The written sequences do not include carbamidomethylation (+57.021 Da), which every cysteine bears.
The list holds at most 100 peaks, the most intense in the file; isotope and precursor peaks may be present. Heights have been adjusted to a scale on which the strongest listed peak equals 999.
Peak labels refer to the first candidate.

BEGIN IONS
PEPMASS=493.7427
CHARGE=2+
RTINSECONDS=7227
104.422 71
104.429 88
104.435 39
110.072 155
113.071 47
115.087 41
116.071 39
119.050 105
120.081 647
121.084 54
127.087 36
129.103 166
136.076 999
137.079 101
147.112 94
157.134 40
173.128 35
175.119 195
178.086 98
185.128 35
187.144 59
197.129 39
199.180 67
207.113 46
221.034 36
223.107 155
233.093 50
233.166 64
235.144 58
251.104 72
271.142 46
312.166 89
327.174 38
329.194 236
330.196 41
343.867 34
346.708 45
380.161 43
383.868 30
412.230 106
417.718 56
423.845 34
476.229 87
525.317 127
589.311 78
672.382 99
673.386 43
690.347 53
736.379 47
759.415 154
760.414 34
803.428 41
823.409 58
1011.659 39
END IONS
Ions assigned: 175.12 y1; 329.19 y3; 476.23 y4; 589.31 y5; 736.38 y6; 823.41 y7; 251.10 b2; 312.17 y3-NH3; 412.23 y4-CH4SO; 525.32 y5-CH4SO; 672.38 y6-CH4SO; 759.42 y7-CH4SO; 233.09 b2-H2O; 380.16 b3-H2O; 223.11 a2; 120.08 imm(F); 136.08 imm(Y); 121.08 imm(F) 13C; 137.08 imm(Y) 13C; 330.20 y3 13C; 673.39 y6-CH4SO 13C; 760.41 y7-CH4SO 13C
Possible identities:
1) YSFLM(+15.99)PGR - 99%
Mods: oxidation on M5
Chemical formula: C45H67N11O12S
Theoretical neutral mass: 985.4691 Da
Precursor mass error: +1.7 ppm
Share of listed intensity explained: 65%
Backbone bonds with an ion: 6 of 7
Species: Bordetella bronchiseptica

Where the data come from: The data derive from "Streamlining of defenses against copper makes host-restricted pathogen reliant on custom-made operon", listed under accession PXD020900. The biological material was derived from Bordetella bronchiseptica. Conditions of this sample: material: cells; medium: Stainer-Scholte medium. The digest was prepared with trypsin. The measurements were made on Q Exactive.